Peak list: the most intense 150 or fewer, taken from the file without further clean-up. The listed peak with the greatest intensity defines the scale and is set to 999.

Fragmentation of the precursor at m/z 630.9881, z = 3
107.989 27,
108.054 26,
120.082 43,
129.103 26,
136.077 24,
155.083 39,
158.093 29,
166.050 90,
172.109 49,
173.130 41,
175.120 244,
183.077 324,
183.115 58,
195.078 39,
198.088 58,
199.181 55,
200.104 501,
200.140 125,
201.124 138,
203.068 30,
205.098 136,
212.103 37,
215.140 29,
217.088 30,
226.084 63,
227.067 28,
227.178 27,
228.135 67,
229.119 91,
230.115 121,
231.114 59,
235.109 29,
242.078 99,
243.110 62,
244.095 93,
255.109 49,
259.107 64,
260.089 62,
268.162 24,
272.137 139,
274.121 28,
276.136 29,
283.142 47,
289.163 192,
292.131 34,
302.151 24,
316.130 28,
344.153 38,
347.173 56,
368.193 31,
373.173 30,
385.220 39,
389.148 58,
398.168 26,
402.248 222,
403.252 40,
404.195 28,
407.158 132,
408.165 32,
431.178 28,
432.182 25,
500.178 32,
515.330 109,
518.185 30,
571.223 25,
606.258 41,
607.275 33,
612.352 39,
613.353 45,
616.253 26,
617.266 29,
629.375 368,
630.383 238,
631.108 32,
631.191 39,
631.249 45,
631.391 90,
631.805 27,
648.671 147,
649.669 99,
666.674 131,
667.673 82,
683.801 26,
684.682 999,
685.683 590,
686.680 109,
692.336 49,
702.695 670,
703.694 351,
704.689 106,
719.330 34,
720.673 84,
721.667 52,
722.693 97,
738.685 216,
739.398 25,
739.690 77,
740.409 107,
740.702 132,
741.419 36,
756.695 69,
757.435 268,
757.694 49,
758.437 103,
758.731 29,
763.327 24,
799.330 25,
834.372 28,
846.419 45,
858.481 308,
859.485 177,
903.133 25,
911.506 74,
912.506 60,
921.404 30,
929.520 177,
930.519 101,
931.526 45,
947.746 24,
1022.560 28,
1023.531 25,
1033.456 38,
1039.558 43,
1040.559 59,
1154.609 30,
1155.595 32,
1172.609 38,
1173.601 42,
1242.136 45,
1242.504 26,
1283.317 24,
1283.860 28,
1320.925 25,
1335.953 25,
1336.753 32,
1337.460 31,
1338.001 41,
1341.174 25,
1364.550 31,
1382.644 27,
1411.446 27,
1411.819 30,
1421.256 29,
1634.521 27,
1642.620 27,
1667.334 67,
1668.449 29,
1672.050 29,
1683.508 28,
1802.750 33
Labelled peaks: y1 +R = 175.120, y2 +N = 289.163, y3 +L = 402.248, y4 +L = 515.330, y5 +N = 629.375, y6 +Q = 757.435, y7 +T = 858.481, y8 +A = 929.520, y10 +DQ = 1172.609, y15²⁺ = 846.419, b2 +AQ = 200.104, b3 +F = 347.173, b4 +G = 404.195, b6 +SD = 606.258, b8 +LD = 834.372, b10 +QA = 1033.456, y1-NH3 = 158.093, y2-NH3 = 272.137, y3-NH3 = 385.220, y5-NH3 = 612.352, y6-NH3 = 740.409, y8-H2O = 911.506, y9-NH3 = 1040.559, b2-NH3 = 183.077, a2 = 172.109, internal LL-CO = 199.181, internal NL-CO = 200.140, internal DL-CO = 201.124, internal SD = 203.068, internal FG = 205.098, internal TQ-H2O = 212.103, internal LL = 227.178, internal NL = 228.135, internal DL = 229.119, internal TQ = 230.115, internal GSD-H2O = 242.078, internal QN = 243.110, internal DQ = 244.095, internal GSD = 260.089, internal FGS-H2O = 274.121, internal QF = 276.136, internal FGS = 292.131, internal GSDL = 373.173, internal FGSD = 407.158, internal SDLD = 431.178, immonium F = 120.082, y3 isotope = 403.252, internal FGSD isotope = 408.165, y5 isotope = 630.383, y6-NH3 isotope = 741.419, y6 isotope = 758.437, y7 isotope = 859.485, y8-H2O isotope = 912.506, y8 isotope = 930.519, y8 2nd isotope = 931.526
Match: AQFGSDLDQATQNLLNR
ID confidence: confident
Modified residues: none; Formula: C79H127N25O29; Error: +10.2 ppm; Matched intensity: 46%; Bonds covered: 14 of 16; Protein: ATP synthase subunit alpha (MGAL_10B056553, A0A8B6CRC1); Taxon: Mytilus galloprovincialis; Measured neutral mass: 1889.942 Da; Termini: one end was not made by the enzyme

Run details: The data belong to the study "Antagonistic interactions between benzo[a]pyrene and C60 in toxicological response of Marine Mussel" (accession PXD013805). Biological source: Mytilus galloprovincialis. The sample: material: digestive gland. For digestion, trypsin was used. Data were collected on LTQ Orbitrap Velos.